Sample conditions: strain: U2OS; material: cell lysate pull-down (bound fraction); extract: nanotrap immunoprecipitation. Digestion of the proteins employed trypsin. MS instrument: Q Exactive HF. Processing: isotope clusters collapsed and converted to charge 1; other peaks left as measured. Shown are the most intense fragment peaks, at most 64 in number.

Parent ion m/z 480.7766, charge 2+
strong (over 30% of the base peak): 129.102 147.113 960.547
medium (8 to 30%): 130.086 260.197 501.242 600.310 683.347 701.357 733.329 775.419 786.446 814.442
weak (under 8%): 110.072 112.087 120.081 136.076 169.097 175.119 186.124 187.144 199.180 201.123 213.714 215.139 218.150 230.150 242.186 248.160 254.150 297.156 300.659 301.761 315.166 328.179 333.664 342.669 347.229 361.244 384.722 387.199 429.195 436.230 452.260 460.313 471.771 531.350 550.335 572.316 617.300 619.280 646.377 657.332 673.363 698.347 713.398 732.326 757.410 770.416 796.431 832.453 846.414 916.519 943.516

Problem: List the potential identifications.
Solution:
#1 RTENVTLK 99%

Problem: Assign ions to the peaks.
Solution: {"147.11": "y1", "260.20": "y2", "361.24": "y3", "460.31": "y4", "387.20": "b3", "501.24": "b4", "600.31": "b5", "300.66": "b5++", "701.36": "b6", "814.44": "b7", "129.10": "y1-H2O", "130.09": "y1-NH3", "242.19": "y2-H2O", "683.35": "b6-H2O", "342.67": "b6-NH3++", "796.43": "b7-H2O", "572.32": "a5", "673.36": "a6", "786.45": "a7", "471.77": "p-H2O++", "960.55": "p", "297.16": "internal-NVT-H2O", "315.17": "internal-NVT", "112.09": "imm R-NH3"}

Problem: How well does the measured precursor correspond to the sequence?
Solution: Compared with the calculated m/z (480.7773), the error amounts to -1.4 ppm.

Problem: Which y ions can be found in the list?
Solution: y1, y2, y3 and y4.